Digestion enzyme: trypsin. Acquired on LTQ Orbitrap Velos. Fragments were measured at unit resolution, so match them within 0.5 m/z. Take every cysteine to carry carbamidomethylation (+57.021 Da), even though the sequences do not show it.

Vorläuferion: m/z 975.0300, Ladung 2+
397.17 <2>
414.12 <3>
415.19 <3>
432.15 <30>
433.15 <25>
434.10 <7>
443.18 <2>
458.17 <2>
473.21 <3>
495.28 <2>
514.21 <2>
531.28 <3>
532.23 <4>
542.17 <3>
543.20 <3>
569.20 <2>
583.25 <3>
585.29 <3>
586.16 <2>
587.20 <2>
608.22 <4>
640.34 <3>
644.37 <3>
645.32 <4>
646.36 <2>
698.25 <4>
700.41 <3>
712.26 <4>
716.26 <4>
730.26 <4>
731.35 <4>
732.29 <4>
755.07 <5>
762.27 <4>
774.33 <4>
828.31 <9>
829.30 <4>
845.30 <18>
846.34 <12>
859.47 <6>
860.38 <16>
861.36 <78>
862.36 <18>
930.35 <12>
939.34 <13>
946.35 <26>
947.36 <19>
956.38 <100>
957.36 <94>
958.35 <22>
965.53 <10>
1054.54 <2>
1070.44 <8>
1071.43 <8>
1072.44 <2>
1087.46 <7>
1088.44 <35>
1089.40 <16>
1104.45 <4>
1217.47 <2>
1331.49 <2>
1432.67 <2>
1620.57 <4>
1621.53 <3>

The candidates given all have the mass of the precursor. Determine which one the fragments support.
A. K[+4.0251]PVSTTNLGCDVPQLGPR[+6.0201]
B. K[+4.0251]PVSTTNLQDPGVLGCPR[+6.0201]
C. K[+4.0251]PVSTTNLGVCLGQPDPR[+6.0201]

(B)

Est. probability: 99%
Ion assignments: 495.28 is y4, 608.22 is y5 +L, 861.36 is y8 +PGV, 1104.45 is y10 +QD, 1217.47 is y11 +L, 1331.49 is y12 +N, 1432.67 is y13 +T, 1620.57 is y15 +ST, 860.38 is y16^2 +V, 732.29 is b7, 845.30 is b8 +L, 1088.44 is b10 +QD, 1087.46 is y10-NH3, 828.31 is b8-NH3, 956.38 is b9-NH3, 1070.44 is b10-H2O, 829.30 is b8-NH3 iso1, 846.34 is b8 iso1, 862.36 is y8 iso1, 1089.40 is b10 iso1, 1621.53 is y15 iso1